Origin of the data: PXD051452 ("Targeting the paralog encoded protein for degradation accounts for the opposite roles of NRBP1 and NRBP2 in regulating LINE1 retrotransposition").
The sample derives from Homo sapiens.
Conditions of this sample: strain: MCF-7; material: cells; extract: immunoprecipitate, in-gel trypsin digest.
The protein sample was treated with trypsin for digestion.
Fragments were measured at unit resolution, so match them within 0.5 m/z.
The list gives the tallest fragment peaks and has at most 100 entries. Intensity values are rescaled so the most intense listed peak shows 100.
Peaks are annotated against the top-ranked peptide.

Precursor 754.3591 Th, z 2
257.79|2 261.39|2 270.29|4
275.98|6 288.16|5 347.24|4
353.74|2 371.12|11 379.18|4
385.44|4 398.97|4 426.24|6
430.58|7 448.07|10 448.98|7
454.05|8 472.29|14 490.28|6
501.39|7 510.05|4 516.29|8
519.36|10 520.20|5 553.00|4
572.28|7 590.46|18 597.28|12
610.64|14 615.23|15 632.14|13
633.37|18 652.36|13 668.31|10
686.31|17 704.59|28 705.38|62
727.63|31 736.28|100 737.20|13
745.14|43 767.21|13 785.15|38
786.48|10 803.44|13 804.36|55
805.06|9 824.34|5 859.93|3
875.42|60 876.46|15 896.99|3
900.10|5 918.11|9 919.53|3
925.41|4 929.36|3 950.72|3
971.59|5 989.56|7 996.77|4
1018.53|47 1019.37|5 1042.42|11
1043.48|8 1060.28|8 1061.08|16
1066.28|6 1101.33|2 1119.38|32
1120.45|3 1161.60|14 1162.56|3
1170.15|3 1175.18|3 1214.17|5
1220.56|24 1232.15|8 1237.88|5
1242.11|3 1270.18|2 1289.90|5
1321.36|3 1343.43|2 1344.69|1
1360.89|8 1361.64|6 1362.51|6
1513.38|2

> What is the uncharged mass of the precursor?
The expression (m/z − 1.00728) × 2 evaluates to 1506.704 Da.

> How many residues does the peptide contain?
Its length is 15 residues.

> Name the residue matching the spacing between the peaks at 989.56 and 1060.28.
Gap 70.72: alanine (A), residue mass 71.04.

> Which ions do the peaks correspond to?
| m/z | ion |
|---|---|
| 270.29 | b3-H2O |
| 288.16 | b3 |
| 347.24 | y3 |
| 371.12 | b4-H2O |
| 448.07 | y4 |
| 472.29 | b5-H2O |
| 490.28 | b5 |
| 519.36 | y5 |
| 572.28 | y6-H2O |
| 590.46 | y6 |
| 615.23 | b6-H2O |
| 633.37 | b6 |
| 652.36 | y13-H2O^2 |
| 686.31 | b7-H2O |
| 704.59 | b7 |
| 705.38 | y7 |
| 745.14 | precursor-H2O^2 |
| 786.48 | y8-H2O |
| 803.44 | b8 |
| 804.36 | y8 |
| 875.42 | y9 |
| 876.46 | y9 13C |
| 971.59 | b10-H2O |
| 989.56 | b10 |
| 1018.53 | y10 |
| 1019.37 | y10 13C |
| 1042.42 | b11-H2O |
| 1043.48 | b11-H2O 13C |
| 1060.28 | b11 |
| 1119.38 | y11 |
| 1120.45 | y11 13C |
| 1161.60 | b12 |
| 1162.56 | b12 13C |
| 1220.56 | y12 |

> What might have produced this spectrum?
* GETTTE[+14.0157]AVDAATAEK, 90%